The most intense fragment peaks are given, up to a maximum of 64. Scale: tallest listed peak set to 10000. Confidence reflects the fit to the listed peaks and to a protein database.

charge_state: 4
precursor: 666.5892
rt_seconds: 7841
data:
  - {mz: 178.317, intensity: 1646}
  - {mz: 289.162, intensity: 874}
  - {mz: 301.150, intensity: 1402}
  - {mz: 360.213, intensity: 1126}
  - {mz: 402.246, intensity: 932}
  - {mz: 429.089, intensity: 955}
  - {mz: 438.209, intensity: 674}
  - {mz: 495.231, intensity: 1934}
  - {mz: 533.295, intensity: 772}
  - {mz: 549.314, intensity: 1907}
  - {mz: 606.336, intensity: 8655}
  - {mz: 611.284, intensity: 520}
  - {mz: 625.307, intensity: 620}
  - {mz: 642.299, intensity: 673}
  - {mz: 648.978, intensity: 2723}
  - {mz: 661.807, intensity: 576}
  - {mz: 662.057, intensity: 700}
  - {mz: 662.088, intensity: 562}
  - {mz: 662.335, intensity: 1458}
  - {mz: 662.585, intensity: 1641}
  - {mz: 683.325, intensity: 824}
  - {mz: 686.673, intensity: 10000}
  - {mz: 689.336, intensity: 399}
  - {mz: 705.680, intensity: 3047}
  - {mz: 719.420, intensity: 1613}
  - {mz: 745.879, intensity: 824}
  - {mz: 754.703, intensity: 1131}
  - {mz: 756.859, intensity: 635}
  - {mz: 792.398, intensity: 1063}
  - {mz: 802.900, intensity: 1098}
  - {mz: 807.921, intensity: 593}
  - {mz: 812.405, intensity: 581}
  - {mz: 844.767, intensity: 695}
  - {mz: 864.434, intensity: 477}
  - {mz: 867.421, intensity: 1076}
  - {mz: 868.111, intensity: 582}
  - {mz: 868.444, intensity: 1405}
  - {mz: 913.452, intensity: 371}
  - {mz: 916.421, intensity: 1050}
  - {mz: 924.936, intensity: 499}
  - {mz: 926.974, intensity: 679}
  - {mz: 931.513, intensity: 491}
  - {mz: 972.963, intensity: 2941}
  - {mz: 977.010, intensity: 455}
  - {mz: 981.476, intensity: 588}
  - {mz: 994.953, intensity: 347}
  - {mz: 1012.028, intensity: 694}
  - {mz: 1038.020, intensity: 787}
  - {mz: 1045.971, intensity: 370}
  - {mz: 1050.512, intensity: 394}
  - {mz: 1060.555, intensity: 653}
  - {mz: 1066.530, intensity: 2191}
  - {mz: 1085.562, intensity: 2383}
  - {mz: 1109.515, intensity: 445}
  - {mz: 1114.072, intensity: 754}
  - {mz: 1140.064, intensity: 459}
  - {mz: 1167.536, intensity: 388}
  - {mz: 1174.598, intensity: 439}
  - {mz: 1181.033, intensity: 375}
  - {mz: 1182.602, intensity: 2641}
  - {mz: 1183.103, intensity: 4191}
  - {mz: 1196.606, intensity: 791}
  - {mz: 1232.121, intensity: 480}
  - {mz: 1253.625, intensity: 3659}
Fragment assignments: b19³⁺ (686.673), y5 (606.336), z21²⁺ iso1 (1183.103), c23²⁺ (1253.625), b20³⁺ (705.680), b18²⁺ (972.963), b18³⁺ (648.978), z21²⁺ (1182.602), z19²⁺ (1085.562), c20²⁺ (1066.530), c5 (495.231), y4 (549.314), precursor-NH3⁴⁺ iso1 (662.585), y6 (719.420), precursor-NH3⁴⁺ (662.335), c3 (301.150), b21³⁺ (754.703), y6²⁺ (360.213), c15²⁺ (802.900), c16²⁺ (867.421), b22³⁺ (792.398), b17²⁺ (916.421), y3 (402.246), y2 (289.162), c14²⁺ (745.879), c22²⁺ (1196.606), c19²⁺ (1038.020), z4 (533.295), z20²⁺ (1114.072), z23³⁺ (844.767), z18²⁺ (1012.028), z16²⁺ (926.974), c4 (438.209), c6 (642.299), z9 (1060.555), c12²⁺ (625.307), z14²⁺ (807.921), c18²⁺ (981.476), c8 (812.405), precursor-H2O⁴⁺ (662.088), b17³⁺ (611.284), c17²⁺ (924.936), z8 (931.513), c21²⁺ (1140.064), z10 (1174.598), c13²⁺ (689.336), c10 (1050.512), c9 (913.452)
Peptide call: DAPHGFAVTHAQQLNEDLLGFLNR
Confidence: 99%
Other possibilities: n/a
Monoisotopic mass: 2662.3252 Da
Precursor mass error: +0.9 ppm
Intensity explained: 88%
Measured neutral mass: 2662.328 Da

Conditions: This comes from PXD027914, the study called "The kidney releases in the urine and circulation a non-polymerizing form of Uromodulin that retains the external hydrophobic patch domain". Enzymatic digestion was performed using trypsin. How were the ions fragmented? By EThcD.